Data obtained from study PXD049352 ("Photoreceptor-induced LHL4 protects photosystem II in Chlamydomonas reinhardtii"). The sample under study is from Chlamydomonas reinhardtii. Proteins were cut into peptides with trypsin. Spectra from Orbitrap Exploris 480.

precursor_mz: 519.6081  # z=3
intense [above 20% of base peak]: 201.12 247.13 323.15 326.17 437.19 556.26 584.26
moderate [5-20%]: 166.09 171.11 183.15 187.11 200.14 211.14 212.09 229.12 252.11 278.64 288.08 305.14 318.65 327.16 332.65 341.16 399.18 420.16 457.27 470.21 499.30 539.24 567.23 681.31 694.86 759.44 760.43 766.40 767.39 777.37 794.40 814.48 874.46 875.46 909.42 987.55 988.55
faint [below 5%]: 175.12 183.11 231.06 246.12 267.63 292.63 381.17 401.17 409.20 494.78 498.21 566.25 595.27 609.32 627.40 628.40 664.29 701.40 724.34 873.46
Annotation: 175.12 y1; 499.30 y5; 627.40 y6; 873.46 y8; 171.11 b2; 401.17 b4
Possible sequences:
1. GLDDGLLDMKPGGIR, good
Modifications: none
Error: -0.2 ppm
Intensity explained: 5%
Cleavages seen: 6 of 14
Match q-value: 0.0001
Protein: peptidylprolyl isomerase (CHLRE_12g530300v5, A8IW09)
Residues whose order the peaks leave open: G1-L2, G5-L7, D8-M9, P11-I14